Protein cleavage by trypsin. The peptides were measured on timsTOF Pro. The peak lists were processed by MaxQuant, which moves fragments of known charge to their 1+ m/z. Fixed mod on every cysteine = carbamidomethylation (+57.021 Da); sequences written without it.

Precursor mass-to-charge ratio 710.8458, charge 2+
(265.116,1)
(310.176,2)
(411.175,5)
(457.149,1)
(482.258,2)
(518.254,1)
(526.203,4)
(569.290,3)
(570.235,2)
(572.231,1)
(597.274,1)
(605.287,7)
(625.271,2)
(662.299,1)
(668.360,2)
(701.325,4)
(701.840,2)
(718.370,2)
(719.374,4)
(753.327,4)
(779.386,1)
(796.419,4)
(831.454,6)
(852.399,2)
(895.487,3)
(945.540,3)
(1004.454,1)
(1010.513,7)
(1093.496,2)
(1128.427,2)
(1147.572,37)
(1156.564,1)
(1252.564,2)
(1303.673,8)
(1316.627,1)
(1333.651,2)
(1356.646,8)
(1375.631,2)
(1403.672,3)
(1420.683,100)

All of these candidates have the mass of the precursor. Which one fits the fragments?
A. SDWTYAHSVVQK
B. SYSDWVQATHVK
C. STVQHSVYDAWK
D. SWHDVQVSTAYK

SWHDVQVSTAYK, listed as D. b and y ions matched in the spectrum: 1 for A, 1 for B, 1 for C and 14 for D.

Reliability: almost certain
Peak identities: precursor = 1420.683; y10 = 1147.572; y9 = 1010.513; b3 = 411.175; y7 = 796.419; b4 = 526.203; b6 = 753.327; y5 = 569.290; y8 = 895.487; b5 = 625.271; y6 = 668.360; y11 = 1333.651; b10-H2O = 1093.496; precursor-H2O 2+ = 701.840; b7 = 852.399; y2 = 310.176; y4 = 482.258; y7-NH3 = 779.386; y11-NH3 = 1316.627; a5 = 597.274